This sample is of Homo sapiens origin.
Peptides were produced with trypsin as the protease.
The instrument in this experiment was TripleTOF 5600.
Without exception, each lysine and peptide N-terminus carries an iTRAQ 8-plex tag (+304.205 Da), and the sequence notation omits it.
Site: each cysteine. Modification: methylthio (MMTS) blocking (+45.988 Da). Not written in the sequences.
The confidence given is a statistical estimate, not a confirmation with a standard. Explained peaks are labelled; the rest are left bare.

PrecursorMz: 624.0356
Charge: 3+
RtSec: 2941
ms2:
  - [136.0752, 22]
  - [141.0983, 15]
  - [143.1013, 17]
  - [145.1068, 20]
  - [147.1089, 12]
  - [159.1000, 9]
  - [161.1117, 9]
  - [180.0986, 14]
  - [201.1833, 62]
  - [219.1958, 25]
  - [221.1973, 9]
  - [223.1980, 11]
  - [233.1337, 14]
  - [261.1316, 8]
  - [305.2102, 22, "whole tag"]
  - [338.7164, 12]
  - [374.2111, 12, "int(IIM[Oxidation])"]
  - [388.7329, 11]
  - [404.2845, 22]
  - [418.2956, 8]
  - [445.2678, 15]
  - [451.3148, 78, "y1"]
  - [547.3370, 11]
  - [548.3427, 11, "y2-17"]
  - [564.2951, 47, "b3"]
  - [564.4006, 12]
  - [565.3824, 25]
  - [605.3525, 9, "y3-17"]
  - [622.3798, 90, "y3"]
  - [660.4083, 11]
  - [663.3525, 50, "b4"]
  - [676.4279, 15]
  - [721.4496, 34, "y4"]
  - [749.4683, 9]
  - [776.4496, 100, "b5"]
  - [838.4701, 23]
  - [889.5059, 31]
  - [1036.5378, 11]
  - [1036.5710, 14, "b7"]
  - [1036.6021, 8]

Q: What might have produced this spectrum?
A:
- GSDVIIM[Oxidation]LVGNK	confident, 99%

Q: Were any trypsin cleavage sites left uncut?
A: None.

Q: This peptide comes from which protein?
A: Ras-related protein Rab-6A (RAB6A, P20340), residues 116 to 127 (not unique: other genes encoding it, 1).

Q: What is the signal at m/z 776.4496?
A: The m/z 776.4496 peak is b5, meaning the first 5 residues (GSDVI), charge 1+.

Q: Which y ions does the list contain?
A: y1, y3 and y4.